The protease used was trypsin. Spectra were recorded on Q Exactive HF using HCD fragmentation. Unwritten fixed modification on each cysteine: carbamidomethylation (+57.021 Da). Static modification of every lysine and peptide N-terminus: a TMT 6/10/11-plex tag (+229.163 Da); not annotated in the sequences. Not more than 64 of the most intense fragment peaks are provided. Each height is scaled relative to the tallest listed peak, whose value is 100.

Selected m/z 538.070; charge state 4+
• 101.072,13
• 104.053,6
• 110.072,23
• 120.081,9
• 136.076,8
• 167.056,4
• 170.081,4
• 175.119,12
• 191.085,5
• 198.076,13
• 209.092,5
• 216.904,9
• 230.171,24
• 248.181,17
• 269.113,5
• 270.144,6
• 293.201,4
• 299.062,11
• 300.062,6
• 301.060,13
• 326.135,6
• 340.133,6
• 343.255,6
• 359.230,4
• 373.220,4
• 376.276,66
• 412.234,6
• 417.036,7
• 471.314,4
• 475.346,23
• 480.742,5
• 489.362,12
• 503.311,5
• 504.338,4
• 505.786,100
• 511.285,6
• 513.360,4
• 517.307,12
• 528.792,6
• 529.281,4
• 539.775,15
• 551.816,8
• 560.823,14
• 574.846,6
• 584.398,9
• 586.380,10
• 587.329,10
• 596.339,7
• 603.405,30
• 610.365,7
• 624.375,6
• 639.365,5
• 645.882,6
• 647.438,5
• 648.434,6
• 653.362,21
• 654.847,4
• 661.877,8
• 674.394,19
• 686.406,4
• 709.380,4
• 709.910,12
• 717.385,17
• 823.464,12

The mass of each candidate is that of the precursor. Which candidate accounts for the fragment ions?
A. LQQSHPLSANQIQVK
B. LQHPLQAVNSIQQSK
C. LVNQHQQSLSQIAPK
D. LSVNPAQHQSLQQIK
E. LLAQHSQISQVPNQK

Answer: A
b and y ions matched: 13 for A, 3 for B, 3 for C, 3 for D and 4 for E.

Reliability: almost certain
Ions assigned:
101.07 Q immonium
110.07 H immonium
230.17 cleaved tag
343.26 b1+
376.28 y1+
412.23 b5++
471.31 b2+
475.35 y2+
517.31 b7++
551.82 b8-H2O++
560.82 b8++
586.38 y3-NH3+
587.33 b9-H2O++
596.34 b9++
603.41 y3+
653.36 b10++
686.41 b4+
717.39 b11++
823.46 b5+